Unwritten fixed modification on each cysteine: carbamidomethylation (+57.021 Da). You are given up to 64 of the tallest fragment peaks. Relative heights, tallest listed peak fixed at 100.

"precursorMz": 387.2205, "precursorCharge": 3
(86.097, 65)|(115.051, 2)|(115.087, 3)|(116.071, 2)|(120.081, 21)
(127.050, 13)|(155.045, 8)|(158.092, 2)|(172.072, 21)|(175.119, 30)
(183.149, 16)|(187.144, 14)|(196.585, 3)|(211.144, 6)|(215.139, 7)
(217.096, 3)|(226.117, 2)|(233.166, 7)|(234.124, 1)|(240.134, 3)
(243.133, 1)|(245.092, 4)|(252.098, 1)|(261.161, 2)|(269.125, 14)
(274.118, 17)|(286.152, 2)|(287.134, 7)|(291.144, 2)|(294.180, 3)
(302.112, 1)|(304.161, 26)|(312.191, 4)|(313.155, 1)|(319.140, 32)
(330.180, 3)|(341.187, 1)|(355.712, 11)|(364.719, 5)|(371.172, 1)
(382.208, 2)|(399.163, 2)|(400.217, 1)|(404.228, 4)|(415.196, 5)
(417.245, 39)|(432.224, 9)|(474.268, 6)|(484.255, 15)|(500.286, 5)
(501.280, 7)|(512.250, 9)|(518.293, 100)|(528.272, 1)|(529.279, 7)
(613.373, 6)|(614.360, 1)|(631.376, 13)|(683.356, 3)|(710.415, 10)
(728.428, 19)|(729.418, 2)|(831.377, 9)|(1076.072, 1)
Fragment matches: y1 = 175.119, y2 = 304.161, y3 = 417.245, y4 = 518.293, y5 = 631.376, y6 = 728.428, y6++ = 364.719, b2 = 172.072, b3 = 319.140, b4 = 432.224, b5 = 529.279, y1-NH3 = 158.092, y2-H2O = 286.152, y2-NH3 = 287.134, y3-NH3 = 400.217, y4-H2O = 500.286, y6-H2O = 710.415, y6-H2O++ = 355.712, b2-NH3 = 155.045, b3-NH3 = 302.112, b4-NH3 = 415.196, b5-NH3 = 512.250, a3 = 291.144, a4 = 404.228, a5 = 501.280, int LP-CO = 183.149, int IT-CO = 187.144, int LP = 211.144, int IT = 215.139, int FL-CO = 233.166, int IE = 243.133, int FL = 261.161, int PIT-H2O = 294.180, int PIT = 312.191, L/I immonium = 86.097, F immonium = 120.081
Proposed peptide: GNFLPITIER
Confidence: almost certain
Modifications: none
Chemical formula: C53H86N14O15
Calculated mass: 1158.6397 Da
Precursor mass error: -0.0 ppm
Matched intensity: 81%
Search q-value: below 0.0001

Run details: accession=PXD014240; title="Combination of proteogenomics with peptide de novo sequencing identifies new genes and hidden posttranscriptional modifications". The biological material was derived from Sordaria macrospora. The sample: strain: R19027 (wild type); genotype: wild type; genome: PRJNA391581; material: mycelium; time: 7 days; medium: BMM liquid medium; method: trypsin digestion, pH 8. Enzymatic digestion was performed using trypsin.